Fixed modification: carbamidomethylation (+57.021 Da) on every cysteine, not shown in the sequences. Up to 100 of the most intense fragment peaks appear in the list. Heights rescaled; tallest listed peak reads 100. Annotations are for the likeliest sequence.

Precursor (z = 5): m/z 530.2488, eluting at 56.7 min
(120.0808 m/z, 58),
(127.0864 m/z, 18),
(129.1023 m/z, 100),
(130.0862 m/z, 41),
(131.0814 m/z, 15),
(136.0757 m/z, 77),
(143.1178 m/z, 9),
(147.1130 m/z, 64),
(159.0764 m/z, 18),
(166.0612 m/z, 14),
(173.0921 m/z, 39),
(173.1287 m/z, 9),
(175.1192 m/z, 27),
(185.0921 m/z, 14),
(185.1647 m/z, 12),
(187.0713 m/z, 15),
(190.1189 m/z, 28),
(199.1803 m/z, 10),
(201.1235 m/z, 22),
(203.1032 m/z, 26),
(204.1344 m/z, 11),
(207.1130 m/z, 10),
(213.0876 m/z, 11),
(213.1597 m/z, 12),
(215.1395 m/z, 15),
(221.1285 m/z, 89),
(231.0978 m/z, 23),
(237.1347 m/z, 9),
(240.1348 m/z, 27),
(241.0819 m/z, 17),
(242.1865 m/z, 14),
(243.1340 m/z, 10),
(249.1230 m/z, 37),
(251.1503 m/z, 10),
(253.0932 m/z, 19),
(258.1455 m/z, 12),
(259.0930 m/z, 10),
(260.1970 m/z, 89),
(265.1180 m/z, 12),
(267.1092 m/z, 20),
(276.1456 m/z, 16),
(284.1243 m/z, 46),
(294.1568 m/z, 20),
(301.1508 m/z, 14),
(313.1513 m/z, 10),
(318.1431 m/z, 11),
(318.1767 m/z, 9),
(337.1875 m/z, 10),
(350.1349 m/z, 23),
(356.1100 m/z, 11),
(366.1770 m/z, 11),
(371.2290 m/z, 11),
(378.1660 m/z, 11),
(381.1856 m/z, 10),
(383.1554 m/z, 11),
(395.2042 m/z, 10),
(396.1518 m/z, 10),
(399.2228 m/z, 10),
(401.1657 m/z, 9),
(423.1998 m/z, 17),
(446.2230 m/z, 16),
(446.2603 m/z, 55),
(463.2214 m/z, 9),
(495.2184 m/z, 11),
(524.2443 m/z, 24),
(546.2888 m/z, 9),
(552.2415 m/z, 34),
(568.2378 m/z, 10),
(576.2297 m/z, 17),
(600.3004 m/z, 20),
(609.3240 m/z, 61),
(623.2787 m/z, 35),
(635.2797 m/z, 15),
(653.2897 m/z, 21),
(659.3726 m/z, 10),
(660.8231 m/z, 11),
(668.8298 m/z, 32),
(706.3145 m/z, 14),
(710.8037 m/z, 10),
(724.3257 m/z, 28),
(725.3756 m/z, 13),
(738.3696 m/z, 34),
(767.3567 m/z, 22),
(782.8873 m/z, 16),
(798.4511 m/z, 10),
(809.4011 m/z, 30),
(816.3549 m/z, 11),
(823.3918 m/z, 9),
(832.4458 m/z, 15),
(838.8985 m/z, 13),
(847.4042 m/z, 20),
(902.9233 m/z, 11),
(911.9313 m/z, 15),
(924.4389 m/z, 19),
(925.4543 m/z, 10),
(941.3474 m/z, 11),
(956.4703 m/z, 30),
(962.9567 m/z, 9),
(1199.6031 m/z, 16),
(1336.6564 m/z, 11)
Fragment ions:
147.1130 → y(1)
260.1970 → y(2)
446.2603 → y(4)
609.3240 → y(5)
738.3696 → y(6)
809.4011 → y(7)
956.4703 → y(8)
1199.6031 → y(10)
600.3004 → y(10)++
1336.6564 → y(11)
668.8298 → y(11)++
446.2230 → y(11)+++
725.3756 → y(12)++
782.8873 → y(13)++
847.4042 → y(14)++
911.9313 → y(15)++
159.0764 → b(2)
258.1455 → b(3)
395.2042 → b(4)
524.2443 → b(5)
653.2897 → b(6)
724.3257 → b(7)
129.1023 → y(1)-H2O
130.0862 → y(1)-NH3
242.1865 → y(2)-H2O
371.2290 → y(3)-H2O
838.8985 → y(14)-NH3++
902.9233 → y(15)-H2O++
240.1348 → b(3)-H2O
635.2797 → b(6)-H2O
318.1431 → b(6)-H2O++
706.3145 → b(7)-H2O
131.0814 → a(2)
173.0921 → int(AT)
187.0713 → int(GE)
203.1032 → int(TE-CO)
213.0876 → int(TE-H2O)
215.1395 → int(EI-CO)
231.0978 → int(TE)
237.1347 → int(VH)
241.0819 → int(EE-H2O)
243.1340 → int(EI)
251.1503 → int(IH)
253.0932 → int(HD)
259.0930 → int(EE)
267.1092 → int(HE)
294.1568 → int(GVH)
350.1349 → int(EYG)
366.1770 → int(VHE)
381.1856 → int(HDK)
396.1518 → int(HEE)
423.1998 → int(GVHE)
463.2214 → int(YGEI)
495.2184 → int(VHEE)
120.0808 → imm F
136.0757 → imm Y
First choice: TGVHEEATEEDIHDKFAEYGEIK [0.99]
Mods: none | Organism: Homo sapiens

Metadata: Material from Homo sapiens was analysed. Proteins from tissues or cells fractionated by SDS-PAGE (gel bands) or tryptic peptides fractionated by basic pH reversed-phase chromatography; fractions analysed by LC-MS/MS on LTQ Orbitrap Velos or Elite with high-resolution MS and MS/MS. Sample details: clinical group: histologically normal; time: fetal; material: liver; extract: basic reversed-phase peptide fractionation; method: basic reversed-phase fractionation, LTQ Orbitrap Elite; fraction: 10. Fragmentation by HCD.